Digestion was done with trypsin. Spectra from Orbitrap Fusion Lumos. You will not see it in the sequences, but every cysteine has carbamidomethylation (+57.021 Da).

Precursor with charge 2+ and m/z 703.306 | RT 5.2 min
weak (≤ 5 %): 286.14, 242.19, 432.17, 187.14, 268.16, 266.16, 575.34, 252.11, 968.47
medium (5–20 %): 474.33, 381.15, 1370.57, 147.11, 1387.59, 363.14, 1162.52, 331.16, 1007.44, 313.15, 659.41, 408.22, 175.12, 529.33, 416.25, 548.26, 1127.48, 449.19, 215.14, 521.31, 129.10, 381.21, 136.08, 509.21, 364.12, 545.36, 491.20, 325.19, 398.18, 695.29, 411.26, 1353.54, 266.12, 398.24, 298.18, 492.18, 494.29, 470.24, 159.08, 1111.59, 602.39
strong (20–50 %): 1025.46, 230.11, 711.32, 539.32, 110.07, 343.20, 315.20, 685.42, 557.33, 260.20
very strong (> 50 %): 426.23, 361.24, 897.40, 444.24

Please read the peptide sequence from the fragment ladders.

Given a precursor m/z of 703.306 and a charge of 2+, the neutral mass equals 1404.597 Da.

y ladder (C-terminus first), start = water + proton (19.018):
y1 175.12: +156.10 = R
y3 449.19: +274.07 = tentatively C(+57.02) + N, order unknown
y4 548.26: +99.07 = V
y5 711.32: +163.06 = Y
y6 897.40: +186.08 = W
y7 1025.46: +128.06 = Q
y8 1162.52: +137.06 = H
Final y -> MH+: 243.08 = tentatively D + Q, or E + N, or G + W, order unknown

In the b series, reading runs from the N-terminus and begins at a proton (1.007):
b(n) 381.15: +380.14 = a gap that this step does not resolve
b(n) 509.21: +128.06 = Q
b(n) 695.29: +186.08 = W

Putting the steps together: [243.08]HQWYV[274.07]R. This is not a full sequence.

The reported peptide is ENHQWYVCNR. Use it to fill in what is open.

The gap of 243.08 is EN, calculated 243.086.
The gap of 274.07 is C[Carbamidomethyl]N, calculated 274.074.
The peptide's calculated mass is 1404.599 Da.

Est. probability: 0.99
Peak annotations: imm. H at 110.07, imm. Y at 136.08, y1 at 175.12, b3-H2O at 363.14, b3-NH3 at 364.12, b3 at 381.15, y3-NH3 at 432.17, y3 at 449.19, b4-H2O at 491.20, b4-NH3 at 492.18, b4 at 509.21, y4 at 548.26, b5 at 695.29, y5 at 711.32, y6 at 897.40, y7 at 1025.46, y8 at 1162.52